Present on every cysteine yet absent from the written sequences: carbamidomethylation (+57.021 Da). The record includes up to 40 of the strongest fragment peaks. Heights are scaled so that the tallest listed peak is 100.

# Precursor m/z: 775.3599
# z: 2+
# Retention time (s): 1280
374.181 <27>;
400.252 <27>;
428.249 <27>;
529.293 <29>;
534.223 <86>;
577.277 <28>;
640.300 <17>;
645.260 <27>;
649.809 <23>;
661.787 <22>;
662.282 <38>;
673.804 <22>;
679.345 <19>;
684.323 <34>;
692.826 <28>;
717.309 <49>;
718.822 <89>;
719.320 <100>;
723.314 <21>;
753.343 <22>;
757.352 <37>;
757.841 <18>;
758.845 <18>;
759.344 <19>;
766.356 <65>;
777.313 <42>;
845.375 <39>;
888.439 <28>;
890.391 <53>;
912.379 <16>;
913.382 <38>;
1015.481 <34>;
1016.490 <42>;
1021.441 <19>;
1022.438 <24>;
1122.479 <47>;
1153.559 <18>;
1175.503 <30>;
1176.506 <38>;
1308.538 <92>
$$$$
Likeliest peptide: LKGETMDLQHGSSF
Probability correct: 99%
Mods: none
Theoretical neutral mass: 1548.7242 Da
Bonds covered: 9 of 13
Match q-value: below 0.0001
Precursor neutral mass: 1548.705 Da
Assigned peaks:
ion	m/z
y5	534.223
y6	662.282
y8	890.391
y9	1021.441
y10	1122.479
y12	1308.538
y13++	718.822
b4	428.249
b5	529.293
b8	888.439
b9	1016.490
b10	1153.559
b10++	577.277
b13++	692.826
y6-NH3	645.260
b7-H2O	757.352
b12-H2O++	640.300
b13-NH3++	684.323
a4	400.252
p-H2O++	766.356
y13++ isotope	719.320
y9 isotope	1022.438

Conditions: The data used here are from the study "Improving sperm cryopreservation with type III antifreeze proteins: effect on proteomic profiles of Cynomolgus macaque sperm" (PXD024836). Conditions of this sample: organism: Macaca fascicularis; material: sperm. Cleavage enzyme: trypsin. The instrument used was timsTOF Pro.